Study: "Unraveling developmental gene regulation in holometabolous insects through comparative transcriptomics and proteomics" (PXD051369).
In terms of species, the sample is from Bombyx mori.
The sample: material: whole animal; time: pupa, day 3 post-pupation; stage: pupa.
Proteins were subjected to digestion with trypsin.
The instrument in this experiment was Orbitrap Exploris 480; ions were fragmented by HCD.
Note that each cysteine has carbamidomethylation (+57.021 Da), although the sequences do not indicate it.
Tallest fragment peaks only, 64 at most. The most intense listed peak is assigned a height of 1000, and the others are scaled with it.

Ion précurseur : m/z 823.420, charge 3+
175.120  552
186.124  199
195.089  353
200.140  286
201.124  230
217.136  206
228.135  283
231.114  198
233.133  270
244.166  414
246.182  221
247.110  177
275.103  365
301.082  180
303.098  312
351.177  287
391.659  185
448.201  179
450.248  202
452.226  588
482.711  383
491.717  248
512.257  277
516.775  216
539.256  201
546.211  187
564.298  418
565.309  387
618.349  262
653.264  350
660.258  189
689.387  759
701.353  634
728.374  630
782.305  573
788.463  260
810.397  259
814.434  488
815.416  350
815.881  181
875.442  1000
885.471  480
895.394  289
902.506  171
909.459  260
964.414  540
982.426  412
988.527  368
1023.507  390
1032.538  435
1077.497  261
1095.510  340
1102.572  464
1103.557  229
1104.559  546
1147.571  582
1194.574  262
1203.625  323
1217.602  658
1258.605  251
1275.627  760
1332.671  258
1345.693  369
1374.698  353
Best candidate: LNHSPFNVNIEVDSNVASDAVVK 99%
Cleavages seen: 13 of 22; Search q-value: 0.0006; Order not shown by the fragments: L1-N2, H3-S4, P5-N7, D13-S14, S18-V21, V22-K23
Peak labels: y7 (689.39); b4 (452.23); y11 (1104.56); y9-NH3 (885.47); b9 (1023.51); y12 (1203.63); a2 (200.14); b2 (228.14); b9(2+) (512.26); y6 (618.35); b8 (909.46); y8 (788.46); b7 (810.40); y13 (1332.67); y2 (246.18); y9 (902.51)